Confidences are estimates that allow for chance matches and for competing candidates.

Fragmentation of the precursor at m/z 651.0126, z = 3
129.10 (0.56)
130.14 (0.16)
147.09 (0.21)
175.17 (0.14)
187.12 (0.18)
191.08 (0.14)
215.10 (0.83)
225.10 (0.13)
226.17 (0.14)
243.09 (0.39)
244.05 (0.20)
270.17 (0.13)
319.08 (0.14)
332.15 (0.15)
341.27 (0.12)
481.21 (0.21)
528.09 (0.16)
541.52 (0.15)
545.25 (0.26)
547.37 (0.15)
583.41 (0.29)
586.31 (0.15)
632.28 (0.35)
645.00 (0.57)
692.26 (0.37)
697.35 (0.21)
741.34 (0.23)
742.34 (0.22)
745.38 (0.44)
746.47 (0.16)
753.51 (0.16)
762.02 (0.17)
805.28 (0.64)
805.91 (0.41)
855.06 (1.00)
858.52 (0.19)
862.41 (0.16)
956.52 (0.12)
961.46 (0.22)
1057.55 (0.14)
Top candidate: EIVSELNK[+43.0058]HIIGQDNAK (confidence 80%)
Fragment matches:
147.09 y1
332.15 y3
632.28 y6
745.38 y7
697.35 y12²⁺
762.02 y13²⁺
805.28 y14²⁺
855.06 y15²⁺
243.09 b2
956.52 b8
547.37 b9²⁺
129.10 y1-H2O
225.10 b2-H2O
215.10 a2
858.52 y8 or b15-H2O²⁺
645.00 precursor-H2O³⁺
746.47 y7 M+1

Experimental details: The sample was digested using trypsin. The fragmentation method was HCD, and the measurements were made on Orbitrap Fusion. The fragment scans are low resolution (about ±0.5 m/z).